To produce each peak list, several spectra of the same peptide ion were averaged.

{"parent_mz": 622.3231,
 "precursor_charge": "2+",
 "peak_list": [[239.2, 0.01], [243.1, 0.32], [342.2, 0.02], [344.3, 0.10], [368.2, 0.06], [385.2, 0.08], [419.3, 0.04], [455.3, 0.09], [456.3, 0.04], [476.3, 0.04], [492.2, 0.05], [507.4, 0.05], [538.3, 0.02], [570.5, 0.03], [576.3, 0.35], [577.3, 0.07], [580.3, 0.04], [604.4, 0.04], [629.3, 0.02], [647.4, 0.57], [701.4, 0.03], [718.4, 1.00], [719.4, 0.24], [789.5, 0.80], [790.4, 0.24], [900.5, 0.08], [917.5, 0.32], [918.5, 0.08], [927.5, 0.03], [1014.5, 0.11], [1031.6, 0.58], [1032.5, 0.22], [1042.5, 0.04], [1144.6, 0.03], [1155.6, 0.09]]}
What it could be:
  VINQAAATGGDAR (prob. 0.99)
Mods: none | Formula: C50H86N18O19 | Monoisotopic mass: 1242.6317 Da | Intensity explained: 85% | Bonds covered: 7 of 12 | Taxon: Escherichia coli | Residues the ladder does not order: T8-R13
Annotation: {"576.3": "y6", "647.4": "y7", "718.4": "y8", "789.5": "y9", "917.5": "y10", "1031.6": "y11", "1144.6": "y12", "455.3": "b4", "344.3": "y3-NH3", "629.3": "y7-H2O", "701.4": "y8-NH3", "900.5": "y10-NH3", "1014.5": "y11-NH3", "507.4": "y11-H2O(2+)", "580.3": "b6-NH3", "577.3": "y6 M+1", "719.4": "y8 M+1", "790.4": "y9 M+1", "918.5": "y10 M+1", "1032.5": "y11 M+1"}

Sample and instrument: Species of origin: Escherichia coli. Dissociation method: HCD. Fragment m/z values are accurate only to about 0.5.